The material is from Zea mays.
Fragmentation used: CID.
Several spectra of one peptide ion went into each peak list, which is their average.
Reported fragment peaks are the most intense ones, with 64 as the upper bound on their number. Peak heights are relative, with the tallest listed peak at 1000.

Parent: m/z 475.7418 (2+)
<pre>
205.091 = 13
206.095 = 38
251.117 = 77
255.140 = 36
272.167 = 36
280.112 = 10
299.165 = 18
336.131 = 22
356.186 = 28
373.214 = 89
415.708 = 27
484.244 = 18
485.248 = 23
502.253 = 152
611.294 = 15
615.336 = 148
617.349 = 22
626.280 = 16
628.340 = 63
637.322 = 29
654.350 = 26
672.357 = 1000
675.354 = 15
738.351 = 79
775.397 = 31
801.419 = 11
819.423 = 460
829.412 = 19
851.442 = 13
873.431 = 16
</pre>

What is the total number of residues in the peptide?
Peptide length = 8 residues.

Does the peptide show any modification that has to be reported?
None.

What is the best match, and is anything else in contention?
MFGLETPR, almost certain

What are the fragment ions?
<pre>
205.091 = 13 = internal-FG
206.095 = 38 = ?
251.117 = 77 = a2
255.140 = 36 = y2-NH3
272.167 = 36 = y2
280.112 = 10 = ?
299.165 = 18 = y5-H2O++
336.131 = 22 = b3
356.186 = 28 = y3-NH3
373.214 = 89 = y3
415.708 = 27 = ?
484.244 = 18 = y4-H2O
485.248 = 23 = ?
502.253 = 152 = y4
611.294 = 15 = ?
615.336 = 148 = y5
617.349 = 22 = ?
626.280 = 16 = ?
628.340 = 63 = ?
637.322 = 29 = ?
654.350 = 26 = y6-H2O
672.357 = 1000 = y6
675.354 = 15 = ?
738.351 = 79 = ?
775.397 = 31 = ?
801.419 = 11 = y7-H2O
819.423 = 460 = y7
829.412 = 19 = ?
851.442 = 13 = ?
873.431 = 16 = ?
</pre>